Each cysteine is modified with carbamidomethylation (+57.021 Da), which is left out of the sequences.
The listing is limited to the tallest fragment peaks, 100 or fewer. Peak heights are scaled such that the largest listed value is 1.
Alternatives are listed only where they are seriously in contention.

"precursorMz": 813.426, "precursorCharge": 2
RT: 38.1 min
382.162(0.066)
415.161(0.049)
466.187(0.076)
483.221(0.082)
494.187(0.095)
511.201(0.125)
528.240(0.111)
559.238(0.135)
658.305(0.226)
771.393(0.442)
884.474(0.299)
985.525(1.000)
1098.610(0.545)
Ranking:
* IGNNEITILVN[Ammonia-loss]DAEK, probability 35%
Ion assignments:
y5 559.238
y6 658.305
y7 771.393
y8 884.474
y9 985.525
y10 1098.610
b5 528.240
int(GNNE) 415.161

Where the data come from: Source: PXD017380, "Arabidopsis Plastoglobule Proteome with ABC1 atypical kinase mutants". Source species: Arabidopsis thaliana. Protease used: trypsin. The data come from Q Exactive.